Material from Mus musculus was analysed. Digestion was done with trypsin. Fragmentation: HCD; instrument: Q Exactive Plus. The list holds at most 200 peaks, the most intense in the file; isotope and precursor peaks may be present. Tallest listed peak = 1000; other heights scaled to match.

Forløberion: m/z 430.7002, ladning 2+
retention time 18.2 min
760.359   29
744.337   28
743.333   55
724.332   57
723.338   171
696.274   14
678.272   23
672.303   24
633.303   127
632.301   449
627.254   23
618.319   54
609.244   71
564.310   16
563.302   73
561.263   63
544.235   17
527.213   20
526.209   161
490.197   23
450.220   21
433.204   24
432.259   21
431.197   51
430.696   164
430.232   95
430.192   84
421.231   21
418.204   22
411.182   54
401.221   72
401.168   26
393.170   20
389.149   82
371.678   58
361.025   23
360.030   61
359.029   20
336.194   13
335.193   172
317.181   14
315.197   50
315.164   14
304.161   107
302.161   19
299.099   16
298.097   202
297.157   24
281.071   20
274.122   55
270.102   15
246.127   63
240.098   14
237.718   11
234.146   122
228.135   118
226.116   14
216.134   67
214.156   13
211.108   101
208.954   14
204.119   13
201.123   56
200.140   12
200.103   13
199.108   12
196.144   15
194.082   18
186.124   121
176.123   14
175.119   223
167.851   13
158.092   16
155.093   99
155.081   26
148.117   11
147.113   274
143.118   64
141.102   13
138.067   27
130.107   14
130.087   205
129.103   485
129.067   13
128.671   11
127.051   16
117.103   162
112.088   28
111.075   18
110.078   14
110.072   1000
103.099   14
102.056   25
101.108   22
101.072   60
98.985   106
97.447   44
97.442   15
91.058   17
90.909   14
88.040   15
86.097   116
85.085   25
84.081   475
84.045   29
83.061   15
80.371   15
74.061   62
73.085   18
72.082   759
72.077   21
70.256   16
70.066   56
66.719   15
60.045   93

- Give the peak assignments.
  60.045: immonium S
74.061: immonium T
84.081: immonium K-NH3
85.085: immonium K-NH3 iso1
86.097: immonium L/I
88.040: immonium D
101.108: immonium K
110.072: immonium H
111.075: immonium H iso1
129.103: y1-H2O
130.087: y1-NH3
130.107: y1-H2O iso1
147.113: y1
148.117: y1 iso1
216.134: y2-H2O
234.146: y2
270.102: a2
298.097: b2
299.099: b2 iso1
317.181: y3-H2O
335.193: y3
336.194: y3 iso1
389.149: internal C[Carbamidomethyl]LD
393.170: b3-H2O
411.182: b3
450.220: y4
490.197: internal C[Carbamidomethyl]LDT
526.209: b4
527.213: b4 iso1
563.302: y5
564.310: y5 iso1
609.244: b5-H2O
627.254: b5
696.274: b6-H2O
723.338: y6

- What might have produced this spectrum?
  HC[Carbamidomethyl]LDTSK [very high, 99%]

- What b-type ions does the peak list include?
  b2, b3, b4 and b5.

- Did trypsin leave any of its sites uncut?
  None.